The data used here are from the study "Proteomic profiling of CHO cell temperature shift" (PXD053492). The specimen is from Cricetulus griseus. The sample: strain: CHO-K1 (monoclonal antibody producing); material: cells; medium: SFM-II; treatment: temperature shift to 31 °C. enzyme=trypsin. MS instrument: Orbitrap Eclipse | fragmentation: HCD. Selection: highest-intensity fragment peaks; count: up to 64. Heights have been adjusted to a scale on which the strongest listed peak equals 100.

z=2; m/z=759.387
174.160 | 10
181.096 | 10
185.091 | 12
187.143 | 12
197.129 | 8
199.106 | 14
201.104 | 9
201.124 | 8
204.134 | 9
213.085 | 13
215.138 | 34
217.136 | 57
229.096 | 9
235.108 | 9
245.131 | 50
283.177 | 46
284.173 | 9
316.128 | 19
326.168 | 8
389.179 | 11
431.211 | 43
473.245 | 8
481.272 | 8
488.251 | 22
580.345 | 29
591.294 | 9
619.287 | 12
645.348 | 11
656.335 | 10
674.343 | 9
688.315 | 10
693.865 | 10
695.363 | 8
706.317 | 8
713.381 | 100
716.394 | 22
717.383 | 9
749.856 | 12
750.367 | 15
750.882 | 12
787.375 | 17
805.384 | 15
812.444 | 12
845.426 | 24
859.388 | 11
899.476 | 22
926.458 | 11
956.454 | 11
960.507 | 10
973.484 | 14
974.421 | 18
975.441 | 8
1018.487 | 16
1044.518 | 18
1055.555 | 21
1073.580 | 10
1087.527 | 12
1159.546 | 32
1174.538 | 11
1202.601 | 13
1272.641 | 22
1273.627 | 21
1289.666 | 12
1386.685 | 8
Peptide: MPSFGVSVPGKPTVD (0.99)
Molecular formula: C68H108N16O21S; Monoisotopic mass: 1516.7596 Da; Share of listed intensity explained: 43%; Bond coverage: 8 of 14; Source protein: Protein AHNAK2 isoform X2 (Ahnak2, A0A9J7FZR3); Neutral mass: 1516.759 Da; Peptide ends: one end was not made by the enzyme; Order not shown by the fragments: G5-V6, P9-K11, P12-D15
Assigned peaks:
174.160 | 10 (none)
181.096 | 10 (none)
185.091 | 12 (none)
187.143 | 12 (none)
197.129 | 8 (none)
199.106 | 14 (none)
201.104 | 9 (a(2))
201.124 | 8 (none)
204.134 | 9 (none)
213.085 | 13 (none)
215.138 | 34 (none)
217.136 | 57 (none)
229.096 | 9 (b(2))
235.108 | 9 (none)
245.131 | 50 (none)
283.177 | 46 (int. PGK)
284.173 | 9 (none)
316.128 | 19 (b(3))
326.168 | 8 (none)
389.179 | 11 (int. PSFG)
431.211 | 43 (y(4))
473.245 | 8 (none)
481.272 | 8 (int. PGKPT)
488.251 | 22 (none)
580.345 | 29 (int. PGKPTV)
591.294 | 9 (a(6))
619.287 | 12 (b(6))
645.348 | 11 (none)
656.335 | 10 (none)
674.343 | 9 (none)
688.315 | 10 (b(7)-H2O)
693.865 | 10 (y(14)^2)
695.363 | 8 (y(7)-H2O)
706.317 | 8 (b(7))
713.381 | 100 (y(7))
716.394 | 22 (none)
717.383 | 9 (none)
749.856 | 12 (none)
750.367 | 15 (parent-H2O^2)
750.882 | 12 (none)
787.375 | 17 (b(8)-H2O)
805.384 | 15 (b(8))
812.444 | 12 (y(8))
845.426 | 24 (none)
859.388 | 11 (none)
899.476 | 22 (y(9))
926.458 | 11 (none)
956.454 | 11 (none)
960.507 | 10 (none)
973.484 | 14 (none)
974.421 | 18 (none)
975.441 | 8 (none)
1018.487 | 16 (none)
1044.518 | 18 (none)
1055.555 | 21 (y(11))
1073.580 | 10 (none)
1087.527 | 12 (none)
1159.546 | 32 (none)
1174.538 | 11 (none)
1202.601 | 13 (none)
1272.641 | 22 (y(13)-NH3)
1273.627 | 21 (none)
1289.666 | 12 (y(13))
1386.685 | 8 (none)